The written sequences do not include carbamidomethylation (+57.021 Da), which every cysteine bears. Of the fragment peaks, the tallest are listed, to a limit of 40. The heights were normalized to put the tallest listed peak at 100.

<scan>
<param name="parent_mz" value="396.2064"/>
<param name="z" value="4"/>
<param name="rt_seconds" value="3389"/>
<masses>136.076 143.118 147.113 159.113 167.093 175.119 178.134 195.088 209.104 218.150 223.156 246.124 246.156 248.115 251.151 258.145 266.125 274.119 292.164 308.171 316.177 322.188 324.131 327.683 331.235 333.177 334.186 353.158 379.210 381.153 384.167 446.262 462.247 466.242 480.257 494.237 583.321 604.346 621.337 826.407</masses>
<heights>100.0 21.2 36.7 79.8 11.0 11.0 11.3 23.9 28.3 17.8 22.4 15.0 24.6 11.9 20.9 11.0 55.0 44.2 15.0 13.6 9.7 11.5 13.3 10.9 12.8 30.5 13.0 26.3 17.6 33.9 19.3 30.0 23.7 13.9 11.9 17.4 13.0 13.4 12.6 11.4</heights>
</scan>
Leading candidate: AGHLTYLGDAHIGEK (very high)
Modified residues: none; Calculated monoisotopic mass: 1580.7947 Da; Precursor mass error: +1.1 ppm; Bonds covered: 9 of 14; Protein match: Bifunctional protein GlmU (glmU, Q8RHM3); Location: 356-370; Taxon: Fusobacterium nucleatum; Precursor neutral mass: 1580.796 Da
Fragment annotation:
immonium Y 136.076
b3+ 266.125
y1+ 147.113
int. GDAH 381.153
y3+ 333.177
y4+ 446.262
int. AH 209.104
int. GH 195.088
b5-H2O+ 462.247
int. HL-CO 223.156
int. HL 251.151
b4+ 379.210
y5++ 292.164
int. GHL 308.171
int. DAH 324.131
y5+ 583.321
b5+ 480.257
b3-H2O+ 248.115
int. AHI 322.188
y8+ 826.407
y3++ 167.093
y2-H2O+ 258.145
y6++ 327.683

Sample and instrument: Sample: Fusobacterium nucleatum subsp. nucleatum ATCC 23726. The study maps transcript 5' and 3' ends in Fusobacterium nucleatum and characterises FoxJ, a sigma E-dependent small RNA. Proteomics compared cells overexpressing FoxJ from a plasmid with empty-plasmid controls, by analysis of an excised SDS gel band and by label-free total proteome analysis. Recorded for this sample: strain: ATCC 23726; material: cells; genome: NZ_CP028109.1. The peptides result from digestion with trypsin. Spectra were recorded on Orbitrap Fusion using HCD fragmentation.